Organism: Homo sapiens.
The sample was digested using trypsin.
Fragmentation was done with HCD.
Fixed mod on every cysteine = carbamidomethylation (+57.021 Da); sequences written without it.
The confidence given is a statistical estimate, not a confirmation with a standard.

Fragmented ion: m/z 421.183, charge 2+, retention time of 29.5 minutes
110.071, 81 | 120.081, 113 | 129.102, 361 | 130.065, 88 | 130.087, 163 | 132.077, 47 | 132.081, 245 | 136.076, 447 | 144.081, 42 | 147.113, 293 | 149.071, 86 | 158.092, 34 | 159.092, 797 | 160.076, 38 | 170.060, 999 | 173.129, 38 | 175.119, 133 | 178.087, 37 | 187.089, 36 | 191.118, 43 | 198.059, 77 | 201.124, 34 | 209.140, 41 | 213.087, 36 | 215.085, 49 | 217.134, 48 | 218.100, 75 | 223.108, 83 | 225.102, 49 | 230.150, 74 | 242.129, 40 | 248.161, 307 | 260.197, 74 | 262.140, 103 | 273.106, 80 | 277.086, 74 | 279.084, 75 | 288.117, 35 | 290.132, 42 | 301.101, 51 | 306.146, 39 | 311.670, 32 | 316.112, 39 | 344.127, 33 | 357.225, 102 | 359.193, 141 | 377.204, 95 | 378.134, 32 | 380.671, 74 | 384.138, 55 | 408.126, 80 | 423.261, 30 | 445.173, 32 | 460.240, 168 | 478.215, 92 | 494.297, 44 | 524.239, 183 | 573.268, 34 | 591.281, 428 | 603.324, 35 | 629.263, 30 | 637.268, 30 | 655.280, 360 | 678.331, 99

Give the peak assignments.
147.113 = y1+, 248.161 = y2+, 377.204 = y3+, 524.239 = y4+, 655.280 = y5+, 129.102 = y1-H2O+, 130.087 = y1-NH3+, 230.150 = y2-H2O+, 359.193 = y3-H2O+, 460.240 = y4-CH4SO+, 591.281 = y5-CH4SO+, 637.268 = y5-H2O+, 290.132 = a2+, 378.134 = internal-M[Oxidation]ET, 408.126 = internal-MM[Oxidation]E, 159.092 = imm. W

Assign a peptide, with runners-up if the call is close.
WMM[Oxidation]ETK - 99%

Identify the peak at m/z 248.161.
The identity of the m/z 248.161 peak is y2+: the last 2 residues (TK), charge 1+.

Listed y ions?
y1, y2, y3, y4 and y5.

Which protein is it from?
Oligodendrocyte-myelin glycoprotein (OMG, P23515), residues 241 to 246.

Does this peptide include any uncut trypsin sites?
None present.